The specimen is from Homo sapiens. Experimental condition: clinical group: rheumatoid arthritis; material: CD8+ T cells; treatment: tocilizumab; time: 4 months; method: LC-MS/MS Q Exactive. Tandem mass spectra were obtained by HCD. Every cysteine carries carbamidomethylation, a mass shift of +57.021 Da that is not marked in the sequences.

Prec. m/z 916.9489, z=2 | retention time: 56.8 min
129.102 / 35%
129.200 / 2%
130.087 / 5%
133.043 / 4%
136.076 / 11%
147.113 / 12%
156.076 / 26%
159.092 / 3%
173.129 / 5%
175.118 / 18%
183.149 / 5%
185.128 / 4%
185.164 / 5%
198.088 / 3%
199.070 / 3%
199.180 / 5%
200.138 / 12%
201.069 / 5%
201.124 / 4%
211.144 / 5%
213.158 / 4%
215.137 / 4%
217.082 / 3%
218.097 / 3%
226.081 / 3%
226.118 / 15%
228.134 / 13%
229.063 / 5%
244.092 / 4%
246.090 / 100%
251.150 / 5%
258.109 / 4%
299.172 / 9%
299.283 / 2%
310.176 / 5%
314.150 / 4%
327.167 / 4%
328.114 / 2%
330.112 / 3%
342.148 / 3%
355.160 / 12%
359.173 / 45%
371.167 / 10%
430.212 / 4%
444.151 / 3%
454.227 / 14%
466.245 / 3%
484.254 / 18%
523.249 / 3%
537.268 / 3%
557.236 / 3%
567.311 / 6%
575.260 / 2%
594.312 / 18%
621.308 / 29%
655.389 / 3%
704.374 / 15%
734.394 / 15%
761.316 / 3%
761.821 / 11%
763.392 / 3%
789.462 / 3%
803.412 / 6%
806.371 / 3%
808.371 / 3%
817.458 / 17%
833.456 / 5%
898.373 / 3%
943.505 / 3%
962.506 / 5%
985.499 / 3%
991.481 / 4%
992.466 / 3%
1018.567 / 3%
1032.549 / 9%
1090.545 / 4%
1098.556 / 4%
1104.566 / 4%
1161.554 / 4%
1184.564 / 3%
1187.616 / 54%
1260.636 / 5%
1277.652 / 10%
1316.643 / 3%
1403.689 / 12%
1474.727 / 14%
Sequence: MNLASEPQEVLHIGSAH (very high)
Monoisotopic mass: 1831.8887 Da
Precursor error: -3.0 ppm
Cleavages seen: 13 of 16
From protein: PDZ and LIM domain protein 1 (PDLIM1, O00151)
Taxon: Homo sapiens
Neutral mass: 1831.883 Da
Order not shown by the fragments: M1-N2, P7-Q8, S15-A16
Fragment ions:
246.09,b2
1187.62,y11
359.17,b3
621.31,y6
156.08,y1
484.25,y5
594.31,y11(2+)
734.39,y7
704.37,int PQEVLH
226.12,int PQ
1474.73,y14
454.23,int PQEV
228.13,int NL
355.16,int EPQ
1403.69,y13
200.14,int NL-28
371.17,y4
299.17,int NLA
567.31,int PQEVL
962.51,y9
185.16,int VL-28
833.46,y8
251.15,int LH
229.06,b2-17
430.21,b4
185.13,int LA
314.15,y3
213.16,int VL
258.11,int QE
1316.64,y12
199.07,int SE-18
466.25,y5-18
218.10,a2
537.27,y10-17(2+)
217.08,int SE
342.15,b3-17